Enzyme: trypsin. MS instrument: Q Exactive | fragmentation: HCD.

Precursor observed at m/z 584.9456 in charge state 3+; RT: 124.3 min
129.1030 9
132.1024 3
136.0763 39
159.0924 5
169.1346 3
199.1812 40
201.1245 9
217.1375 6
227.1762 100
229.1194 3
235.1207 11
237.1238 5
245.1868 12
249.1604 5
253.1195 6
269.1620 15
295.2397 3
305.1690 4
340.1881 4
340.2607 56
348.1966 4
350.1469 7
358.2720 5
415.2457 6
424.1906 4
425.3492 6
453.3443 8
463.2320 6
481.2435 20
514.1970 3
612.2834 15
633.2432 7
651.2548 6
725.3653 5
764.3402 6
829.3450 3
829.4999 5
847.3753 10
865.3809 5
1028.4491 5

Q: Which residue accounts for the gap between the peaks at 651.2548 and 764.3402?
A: The observed gap, 113.0854, agrees with the residue mass of leucine or isoleucine (L/I), 113.0841.

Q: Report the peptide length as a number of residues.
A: 14 amino acid residues.

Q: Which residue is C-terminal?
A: Leucine or isoleucine, symbol L/I.

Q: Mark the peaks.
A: 132.1024 = y1, 136.0763 = immonium Y, 159.0924 = immonium W, 235.1207 = b2, 269.1620 = y2, 350.1469 = internal PDH, 424.1906 = b7-H2O^2+, 463.2320 = y4-H2O, 481.2435 = y4, 514.1970 = internal PWDD, 612.2834 = y5, 633.2432 = b5-H2O, 651.2548 = b5, 725.3653 = y6, 764.3402 = b6, 847.3753 = b7-H2O, 865.3809 = b7, 1028.4491 = b8

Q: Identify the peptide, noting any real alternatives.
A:
1. HPWDDITYIMPDHL [0.99]

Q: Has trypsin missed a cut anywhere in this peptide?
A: Count: 0.

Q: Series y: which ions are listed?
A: y1, y2, y4, y5 and y6.

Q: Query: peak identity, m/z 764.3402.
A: m/z 764.3402 corresponds to b6, i.e. the first 6 residues (HPWDDI), charge 1+.

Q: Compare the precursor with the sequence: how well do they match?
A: The theoretical m/z is 584.9399, which gives an error of +9.8 ppm.